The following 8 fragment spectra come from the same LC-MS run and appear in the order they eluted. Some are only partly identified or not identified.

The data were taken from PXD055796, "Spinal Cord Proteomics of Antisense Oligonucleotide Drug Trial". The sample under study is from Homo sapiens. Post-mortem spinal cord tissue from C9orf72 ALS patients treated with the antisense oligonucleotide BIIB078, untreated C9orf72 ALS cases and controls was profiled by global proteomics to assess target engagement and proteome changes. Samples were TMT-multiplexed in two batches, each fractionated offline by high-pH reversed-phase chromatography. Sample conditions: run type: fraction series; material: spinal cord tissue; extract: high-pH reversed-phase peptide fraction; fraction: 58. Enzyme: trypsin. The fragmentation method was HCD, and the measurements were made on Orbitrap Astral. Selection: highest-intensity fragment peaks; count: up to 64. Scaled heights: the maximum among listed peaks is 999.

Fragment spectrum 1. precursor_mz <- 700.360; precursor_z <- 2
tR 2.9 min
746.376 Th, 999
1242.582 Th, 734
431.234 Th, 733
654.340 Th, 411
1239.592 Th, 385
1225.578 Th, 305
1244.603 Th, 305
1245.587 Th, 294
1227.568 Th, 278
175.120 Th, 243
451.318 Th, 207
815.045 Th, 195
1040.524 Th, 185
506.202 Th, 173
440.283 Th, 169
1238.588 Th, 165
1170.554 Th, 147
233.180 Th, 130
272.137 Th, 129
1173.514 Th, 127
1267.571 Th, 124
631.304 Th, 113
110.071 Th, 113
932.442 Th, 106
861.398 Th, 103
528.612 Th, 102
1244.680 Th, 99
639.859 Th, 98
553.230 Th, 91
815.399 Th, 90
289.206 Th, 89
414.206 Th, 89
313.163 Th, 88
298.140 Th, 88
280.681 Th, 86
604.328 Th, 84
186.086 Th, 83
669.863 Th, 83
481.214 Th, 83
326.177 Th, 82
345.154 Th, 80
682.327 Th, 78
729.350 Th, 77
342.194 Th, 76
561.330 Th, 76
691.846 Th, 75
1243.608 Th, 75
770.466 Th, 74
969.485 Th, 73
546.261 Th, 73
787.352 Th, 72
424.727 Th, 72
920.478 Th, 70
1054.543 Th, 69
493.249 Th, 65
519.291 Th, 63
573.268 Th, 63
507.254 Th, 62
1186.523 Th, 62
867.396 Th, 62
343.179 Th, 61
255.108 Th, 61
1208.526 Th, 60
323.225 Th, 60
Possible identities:
* [TMTpro]-YADLSDAANR 99%
Peak assignments: y7 = 746.38, y4 = 431.23, b3 = 654.34, y1 = 175.12, b7 = 1040.52, a1 = 440.28, y2-NH3 = 272.14, y9 = 932.44, y8 = 861.40, y4-NH3 = 414.21, y7-NH3 = 729.35, prec-NH3 2+ = 691.85, b6 = 969.49, y5 = 546.26

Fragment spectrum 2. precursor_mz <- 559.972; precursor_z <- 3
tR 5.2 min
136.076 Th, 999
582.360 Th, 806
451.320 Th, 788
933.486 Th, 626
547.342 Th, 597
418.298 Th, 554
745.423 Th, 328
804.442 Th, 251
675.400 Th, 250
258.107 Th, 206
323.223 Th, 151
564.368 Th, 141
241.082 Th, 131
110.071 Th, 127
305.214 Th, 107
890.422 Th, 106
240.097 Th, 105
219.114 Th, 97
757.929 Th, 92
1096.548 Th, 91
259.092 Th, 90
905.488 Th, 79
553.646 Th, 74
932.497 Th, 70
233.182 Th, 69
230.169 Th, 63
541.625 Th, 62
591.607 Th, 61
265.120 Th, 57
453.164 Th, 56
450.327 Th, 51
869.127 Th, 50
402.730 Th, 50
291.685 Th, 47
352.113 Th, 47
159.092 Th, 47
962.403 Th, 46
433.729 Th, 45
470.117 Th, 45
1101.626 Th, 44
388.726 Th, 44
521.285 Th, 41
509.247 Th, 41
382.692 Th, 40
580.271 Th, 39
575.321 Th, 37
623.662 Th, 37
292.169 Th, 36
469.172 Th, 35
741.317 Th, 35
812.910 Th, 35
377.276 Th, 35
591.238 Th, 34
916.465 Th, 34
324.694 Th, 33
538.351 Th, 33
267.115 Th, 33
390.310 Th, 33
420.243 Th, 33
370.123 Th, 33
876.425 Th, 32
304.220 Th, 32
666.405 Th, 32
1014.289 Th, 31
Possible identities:
* [TMTpro]-LEQEEYMK[TMTpro] 99%
Peak assignments: imm. Y = 136.08, y2 = 582.36, y1 = 451.32, b5 = 933.49, b2 = 547.34, b1 = 418.30, y3 = 745.42, b4 = 804.44, b3 = 675.40, int(EQ) = 258.11, int(EE-H2O) = 241.08, cleaved tag = 305.21, int(EQ-H2O) = 240.10, b6 = 1096.55, int(EE) = 259.09, a5 = 905.49, y2 2+ = 291.69, b5-NH3 = 916.47

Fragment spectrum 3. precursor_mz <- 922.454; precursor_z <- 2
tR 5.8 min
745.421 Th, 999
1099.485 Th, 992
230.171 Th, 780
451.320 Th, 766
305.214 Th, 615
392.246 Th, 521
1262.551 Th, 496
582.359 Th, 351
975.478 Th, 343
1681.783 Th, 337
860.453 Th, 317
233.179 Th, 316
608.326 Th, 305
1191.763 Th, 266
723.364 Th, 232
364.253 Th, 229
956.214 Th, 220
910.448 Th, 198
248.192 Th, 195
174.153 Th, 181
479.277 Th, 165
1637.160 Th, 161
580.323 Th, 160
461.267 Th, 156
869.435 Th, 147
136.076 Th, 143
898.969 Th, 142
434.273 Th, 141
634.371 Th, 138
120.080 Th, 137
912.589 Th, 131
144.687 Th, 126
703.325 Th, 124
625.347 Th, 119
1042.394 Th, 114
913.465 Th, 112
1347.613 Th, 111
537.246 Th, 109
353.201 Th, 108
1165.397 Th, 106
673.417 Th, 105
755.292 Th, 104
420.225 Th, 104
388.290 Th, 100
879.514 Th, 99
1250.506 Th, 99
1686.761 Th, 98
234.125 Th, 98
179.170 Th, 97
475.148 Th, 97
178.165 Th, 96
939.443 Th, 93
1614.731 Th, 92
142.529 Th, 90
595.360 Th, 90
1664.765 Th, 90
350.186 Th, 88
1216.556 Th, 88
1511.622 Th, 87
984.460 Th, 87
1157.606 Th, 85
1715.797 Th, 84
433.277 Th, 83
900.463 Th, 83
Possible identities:
* [TMTpro]-GTDSGDFDTLENLR 45%
* [TMTpro]-GTDSGFDDTLENLR 15%
Two adjacent residues could be the other way round.
Peak assignments, taking the likeliest candidate: y6 = 745.42, b8 = 1099.49, cleaved tag = 305.21, y7 = 860.45, imm. F = 120.08, prec-H2O 2+ = 913.47, b7 = 984.46

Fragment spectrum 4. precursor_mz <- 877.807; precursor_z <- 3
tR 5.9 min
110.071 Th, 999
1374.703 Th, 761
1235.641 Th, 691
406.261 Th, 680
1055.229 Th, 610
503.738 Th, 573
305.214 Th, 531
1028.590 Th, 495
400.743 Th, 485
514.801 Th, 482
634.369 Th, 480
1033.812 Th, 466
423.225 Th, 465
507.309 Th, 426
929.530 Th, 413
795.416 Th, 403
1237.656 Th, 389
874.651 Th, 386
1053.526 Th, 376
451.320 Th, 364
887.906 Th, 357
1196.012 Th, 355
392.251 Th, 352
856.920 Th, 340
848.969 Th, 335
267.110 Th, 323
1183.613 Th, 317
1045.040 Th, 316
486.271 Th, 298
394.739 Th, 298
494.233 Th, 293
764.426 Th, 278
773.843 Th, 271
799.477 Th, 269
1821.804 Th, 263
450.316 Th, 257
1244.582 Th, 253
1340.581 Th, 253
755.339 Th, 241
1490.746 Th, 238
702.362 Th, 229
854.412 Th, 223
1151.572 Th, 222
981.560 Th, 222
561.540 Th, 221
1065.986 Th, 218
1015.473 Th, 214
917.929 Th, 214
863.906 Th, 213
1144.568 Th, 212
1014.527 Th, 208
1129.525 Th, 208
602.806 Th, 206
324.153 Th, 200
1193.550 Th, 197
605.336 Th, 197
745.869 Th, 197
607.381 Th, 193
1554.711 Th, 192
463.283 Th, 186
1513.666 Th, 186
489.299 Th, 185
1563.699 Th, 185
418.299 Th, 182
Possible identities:
* [TMTpro]-TTPPVEVLHENESGGSEIK[TMTpro] 90%
Peak assignments: imm. H = 110.07, b1 = 406.26, cleaved tag = 305.21, b7 = 1028.59, int(PPVE) = 423.23, b2 = 507.31, b6 = 929.53, y1 = 451.32, int(LHEN) = 494.23, y11 = 1490.75, y7 = 981.56, y16 2+ = 1014.53, y11 2+ = 745.87, b2-H2O = 489.30

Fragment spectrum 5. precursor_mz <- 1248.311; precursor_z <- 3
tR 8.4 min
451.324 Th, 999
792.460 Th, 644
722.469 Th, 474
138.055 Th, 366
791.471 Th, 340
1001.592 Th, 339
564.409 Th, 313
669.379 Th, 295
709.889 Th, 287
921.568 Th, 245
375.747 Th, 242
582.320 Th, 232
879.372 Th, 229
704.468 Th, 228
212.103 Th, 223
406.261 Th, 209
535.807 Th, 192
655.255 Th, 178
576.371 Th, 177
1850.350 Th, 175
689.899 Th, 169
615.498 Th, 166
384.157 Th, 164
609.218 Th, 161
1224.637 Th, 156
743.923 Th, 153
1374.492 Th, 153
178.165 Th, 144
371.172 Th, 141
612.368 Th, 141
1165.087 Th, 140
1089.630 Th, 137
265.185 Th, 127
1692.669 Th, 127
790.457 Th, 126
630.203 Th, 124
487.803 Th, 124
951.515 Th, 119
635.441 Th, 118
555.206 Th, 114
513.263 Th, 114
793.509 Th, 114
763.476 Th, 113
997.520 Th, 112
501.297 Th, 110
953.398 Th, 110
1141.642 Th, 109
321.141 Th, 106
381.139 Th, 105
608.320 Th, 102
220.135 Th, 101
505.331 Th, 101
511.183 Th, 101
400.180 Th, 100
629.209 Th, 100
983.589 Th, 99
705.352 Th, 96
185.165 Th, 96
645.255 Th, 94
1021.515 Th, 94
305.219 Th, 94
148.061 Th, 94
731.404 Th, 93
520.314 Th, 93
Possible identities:
* [TMTpro]-TVASQPISTQTLVEGENDEQSSTDQASAIK[TMTpro] 90%
Peak assignments: y1 = 451.32, y4 = 722.47, b5 = 791.47, b7 = 1001.59, y2 = 564.41, y6 = 921.57, y4-H2O = 704.47, b1 = 406.26, b3 = 576.37, y3 = 635.44, y5 = 793.51, b2 = 505.33, b7-H2O = 983.59

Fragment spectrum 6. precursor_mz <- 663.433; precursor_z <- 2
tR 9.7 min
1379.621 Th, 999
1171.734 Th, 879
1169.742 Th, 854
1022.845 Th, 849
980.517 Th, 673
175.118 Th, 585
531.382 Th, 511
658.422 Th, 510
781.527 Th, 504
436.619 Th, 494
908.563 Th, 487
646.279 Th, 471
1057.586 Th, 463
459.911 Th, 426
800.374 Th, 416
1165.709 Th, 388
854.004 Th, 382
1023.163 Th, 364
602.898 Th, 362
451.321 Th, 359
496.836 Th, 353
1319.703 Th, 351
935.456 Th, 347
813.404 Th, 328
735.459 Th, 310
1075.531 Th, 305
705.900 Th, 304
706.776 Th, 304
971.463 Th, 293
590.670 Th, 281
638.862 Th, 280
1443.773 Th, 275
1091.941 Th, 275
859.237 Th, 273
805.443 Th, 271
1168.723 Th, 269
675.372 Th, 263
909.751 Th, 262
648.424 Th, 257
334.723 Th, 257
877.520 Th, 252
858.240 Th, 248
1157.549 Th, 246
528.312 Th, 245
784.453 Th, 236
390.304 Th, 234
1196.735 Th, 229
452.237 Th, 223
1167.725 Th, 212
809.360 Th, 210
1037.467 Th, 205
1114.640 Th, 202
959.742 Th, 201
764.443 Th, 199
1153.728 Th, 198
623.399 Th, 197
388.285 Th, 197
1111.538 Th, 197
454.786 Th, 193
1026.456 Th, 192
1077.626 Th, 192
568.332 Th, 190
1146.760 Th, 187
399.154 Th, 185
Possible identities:
* [TMTpro]-ILHILGSIR 90%
Peak assignments: y1 = 175.12, b2 = 531.38, y6 = 658.42, b4 = 781.53, y8 = 908.56, y5-NH3 = 528.31, a1 = 390.30, y8 2+ = 454.79

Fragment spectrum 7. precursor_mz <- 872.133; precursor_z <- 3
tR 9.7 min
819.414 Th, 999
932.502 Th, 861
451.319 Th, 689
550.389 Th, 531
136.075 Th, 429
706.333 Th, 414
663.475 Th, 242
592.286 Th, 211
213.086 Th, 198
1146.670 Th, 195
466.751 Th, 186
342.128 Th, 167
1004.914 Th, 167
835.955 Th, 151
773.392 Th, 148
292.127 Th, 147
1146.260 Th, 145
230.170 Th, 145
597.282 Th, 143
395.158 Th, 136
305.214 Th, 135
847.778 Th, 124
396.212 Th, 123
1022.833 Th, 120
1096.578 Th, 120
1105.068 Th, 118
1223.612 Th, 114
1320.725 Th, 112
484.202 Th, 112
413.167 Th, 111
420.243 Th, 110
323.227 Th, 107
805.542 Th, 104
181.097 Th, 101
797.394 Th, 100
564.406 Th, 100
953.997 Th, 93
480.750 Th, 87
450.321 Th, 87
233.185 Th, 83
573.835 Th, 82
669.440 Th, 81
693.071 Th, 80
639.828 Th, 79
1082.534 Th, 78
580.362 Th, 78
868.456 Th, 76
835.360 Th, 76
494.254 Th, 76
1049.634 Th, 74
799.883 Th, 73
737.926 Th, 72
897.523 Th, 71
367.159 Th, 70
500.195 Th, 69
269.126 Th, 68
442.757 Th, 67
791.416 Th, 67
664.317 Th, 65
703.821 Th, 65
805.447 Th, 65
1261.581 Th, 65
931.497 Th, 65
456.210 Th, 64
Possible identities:
* [TMTpro]-DGDNIIYQASSPDEAALVK[TMTpro] 99%
Peak assignments: b5 = 819.41, b6 = 932.50, y1 = 451.32, y2 = 550.39, imm. Y = 136.08, b4 = 706.33, y3 = 663.48, b3 = 592.29, int(PD) = 213.09, y8 = 1146.67, int(PDE) = 342.13, int(YQ) = 292.13, cleaved tag = 305.21, b8 = 1223.61, y10 = 1320.73, int(PDEAA) = 484.20, int(PDEA) = 413.17, b1 = 420.24, y5 = 805.54, y8 2+ = 573.84, y7 = 1049.63, a5 = 791.42

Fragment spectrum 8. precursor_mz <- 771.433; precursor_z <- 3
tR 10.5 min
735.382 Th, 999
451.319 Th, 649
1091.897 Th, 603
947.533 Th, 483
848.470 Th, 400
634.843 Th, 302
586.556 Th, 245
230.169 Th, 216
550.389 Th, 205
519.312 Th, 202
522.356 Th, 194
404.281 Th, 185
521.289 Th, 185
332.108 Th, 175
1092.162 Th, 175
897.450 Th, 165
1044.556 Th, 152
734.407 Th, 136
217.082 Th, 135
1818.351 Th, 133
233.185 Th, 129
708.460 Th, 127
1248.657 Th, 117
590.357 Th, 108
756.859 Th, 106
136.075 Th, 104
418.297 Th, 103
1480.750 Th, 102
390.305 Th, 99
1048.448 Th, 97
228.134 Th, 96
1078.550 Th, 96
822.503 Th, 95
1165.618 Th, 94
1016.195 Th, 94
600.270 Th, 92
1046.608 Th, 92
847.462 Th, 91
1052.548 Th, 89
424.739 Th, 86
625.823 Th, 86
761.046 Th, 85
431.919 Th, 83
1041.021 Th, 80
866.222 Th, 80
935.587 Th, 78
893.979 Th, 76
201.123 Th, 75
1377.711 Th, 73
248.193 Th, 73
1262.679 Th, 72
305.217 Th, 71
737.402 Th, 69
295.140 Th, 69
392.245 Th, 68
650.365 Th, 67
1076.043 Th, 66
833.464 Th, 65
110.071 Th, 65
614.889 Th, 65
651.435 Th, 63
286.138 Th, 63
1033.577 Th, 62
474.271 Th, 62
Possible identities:
* [TMTpro]-SEVDIVVSEDLNGTVK[TMTpro] 99%
Peak assignments: b4 = 735.38, y1 = 451.32, b6 = 947.53, b5 = 848.47, y2 = 550.39, b2 = 521.29, int(SED) = 332.11, y4 = 708.46, y5 = 822.50, b7 = 1046.61, y6 = 935.59, b10 = 1377.71, b9 = 1262.68, cleaved tag = 305.22, b1 = 392.25, y3 = 651.44, y7-NH3 = 1033.58